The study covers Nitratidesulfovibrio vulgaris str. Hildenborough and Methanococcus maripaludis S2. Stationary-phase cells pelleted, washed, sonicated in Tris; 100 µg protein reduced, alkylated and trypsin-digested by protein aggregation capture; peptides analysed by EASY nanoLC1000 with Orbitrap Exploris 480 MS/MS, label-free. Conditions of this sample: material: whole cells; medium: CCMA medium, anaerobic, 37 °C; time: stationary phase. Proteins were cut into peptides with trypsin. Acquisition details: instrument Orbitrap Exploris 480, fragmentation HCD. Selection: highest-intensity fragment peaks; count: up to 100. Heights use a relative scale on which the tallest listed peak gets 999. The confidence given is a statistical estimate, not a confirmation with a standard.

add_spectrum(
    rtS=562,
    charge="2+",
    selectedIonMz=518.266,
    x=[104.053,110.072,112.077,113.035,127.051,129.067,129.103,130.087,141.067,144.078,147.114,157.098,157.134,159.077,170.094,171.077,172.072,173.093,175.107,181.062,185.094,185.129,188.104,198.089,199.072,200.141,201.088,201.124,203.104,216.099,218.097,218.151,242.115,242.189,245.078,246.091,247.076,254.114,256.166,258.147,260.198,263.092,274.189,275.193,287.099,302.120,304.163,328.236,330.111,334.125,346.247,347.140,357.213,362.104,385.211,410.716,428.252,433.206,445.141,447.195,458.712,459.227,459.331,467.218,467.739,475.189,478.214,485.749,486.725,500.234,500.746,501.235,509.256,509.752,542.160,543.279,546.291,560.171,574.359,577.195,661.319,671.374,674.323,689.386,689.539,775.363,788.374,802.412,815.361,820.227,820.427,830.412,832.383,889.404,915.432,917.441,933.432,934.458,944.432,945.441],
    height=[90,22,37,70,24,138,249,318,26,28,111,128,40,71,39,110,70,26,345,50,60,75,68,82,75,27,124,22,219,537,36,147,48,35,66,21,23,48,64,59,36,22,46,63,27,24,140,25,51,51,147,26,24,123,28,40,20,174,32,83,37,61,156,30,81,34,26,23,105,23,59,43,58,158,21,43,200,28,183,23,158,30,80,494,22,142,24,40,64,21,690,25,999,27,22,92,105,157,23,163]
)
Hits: {"TNMDDIKAK": 0.99}
Backbone bonds with an ion: 8 of 8
Source protein: Methyl-accepting chemotaxis protein, putative (DVU_3035, Q726S1)
Neutral mass: 1034.517 Da
Peak identities:
104.053: imm. M
129.103: y1-H2O
130.087: y1-NH3
147.114: y1
188.104: a2
198.089: b2-H2O
199.072: b2-NH3
200.141: y2-H2O
201.124: y2-NH3
216.099: b2
218.097: NM-CO internal
218.151: y2
242.189: IK internal
246.091: NM internal
247.076: MD internal
328.236: y3-H2O
330.111: b3-NH3
346.247: y3
347.140: b3
357.213: DIK internal
362.104: MDD internal
410.716: y7^2
428.252: DIKA internal
445.141: b4-NH3
459.227: y8-NH3^2
459.331: y4
467.739: y8^2
475.189: MDDI internal
509.256: precursor-H2O^2
509.752: precursor-NH3^2
560.171: b5-NH3
574.359: y5
577.195: b5
671.374: y6-H2O
689.386: y6
802.412: y7-H2O
820.427: y7
889.404: b8
917.441: y8-NH3
Further peaks fit a co-eluting peptide: TTGNDLEER (2+), giving b2 203.104, y2 304.163, y3 433.206, y4 546.291, y5 661.319, y6 775.363, y7 832.383, y8 933.432